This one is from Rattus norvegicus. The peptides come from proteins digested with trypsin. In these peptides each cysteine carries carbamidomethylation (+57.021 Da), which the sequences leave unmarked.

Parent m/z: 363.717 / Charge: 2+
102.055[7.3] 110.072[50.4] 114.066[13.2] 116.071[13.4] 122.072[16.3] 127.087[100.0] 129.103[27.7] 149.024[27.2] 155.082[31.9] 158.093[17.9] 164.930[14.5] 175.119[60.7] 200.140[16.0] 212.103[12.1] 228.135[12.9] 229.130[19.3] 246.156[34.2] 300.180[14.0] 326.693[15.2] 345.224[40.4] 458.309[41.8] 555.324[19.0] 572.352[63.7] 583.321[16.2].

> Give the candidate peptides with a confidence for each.
GPNLVAR (99%)

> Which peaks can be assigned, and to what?
- a2+, 127.087
- b2+, 155.082
- y1-NH3+, 158.093
- y1+, 175.119
- NL-CO internal, 200.140
- PN internal, 212.103
- NL internal, 228.135
- y2-NH3+, 229.130
- y2+, 246.156
- y6-NH3++, 326.693
- y3+, 345.224
- y4+, 458.309
- y5-NH3+, 555.324
- y5+, 572.352

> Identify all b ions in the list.
b2.

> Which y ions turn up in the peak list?
y1, y2, y3, y4 and y5.